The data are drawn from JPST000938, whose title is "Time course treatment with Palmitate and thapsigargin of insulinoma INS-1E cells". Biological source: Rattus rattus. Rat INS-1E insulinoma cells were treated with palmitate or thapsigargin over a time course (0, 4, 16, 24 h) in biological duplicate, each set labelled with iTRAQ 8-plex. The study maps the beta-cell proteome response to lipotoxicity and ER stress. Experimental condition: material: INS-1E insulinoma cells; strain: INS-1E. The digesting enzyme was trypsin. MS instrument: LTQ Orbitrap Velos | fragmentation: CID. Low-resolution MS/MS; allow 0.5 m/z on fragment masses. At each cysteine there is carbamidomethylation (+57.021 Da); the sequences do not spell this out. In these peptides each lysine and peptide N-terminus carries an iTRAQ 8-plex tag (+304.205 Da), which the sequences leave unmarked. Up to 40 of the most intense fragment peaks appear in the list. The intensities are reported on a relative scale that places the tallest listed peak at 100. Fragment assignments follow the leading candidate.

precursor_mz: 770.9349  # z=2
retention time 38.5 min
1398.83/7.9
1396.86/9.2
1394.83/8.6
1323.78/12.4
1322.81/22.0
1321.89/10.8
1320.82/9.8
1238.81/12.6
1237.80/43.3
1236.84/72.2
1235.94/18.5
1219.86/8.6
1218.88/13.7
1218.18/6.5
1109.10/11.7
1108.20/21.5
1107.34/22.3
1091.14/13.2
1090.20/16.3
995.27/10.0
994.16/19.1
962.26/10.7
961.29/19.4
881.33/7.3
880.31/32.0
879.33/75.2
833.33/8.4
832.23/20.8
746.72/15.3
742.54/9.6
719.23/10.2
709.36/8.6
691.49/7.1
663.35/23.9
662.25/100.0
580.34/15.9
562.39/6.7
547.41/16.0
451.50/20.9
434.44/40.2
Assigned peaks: 547.41: b2; 562.39: y2-H2O; 580.34: y2; 662.25: b3; 663.35: b3 M+1; 709.36: y3; 719.23: b4; 832.23: b5; 833.33: b5 M+1; 879.33: y5; 880.31: y5 M+1; 961.29: b6; 962.26: b6 M+1; 994.16: y6; 995.27: y6 M+1; 1090.20: b7; 1091.14: b7 M+1; 1107.34: y7
Best hit: EIDGLEEK 99%
Modified residues: only the fixed ones | Elemental formula: C53[13C]14H113N15[15N]2O23 | Calculated mass: 1539.8606 Da | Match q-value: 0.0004 | Observed mass: 1539.855 Da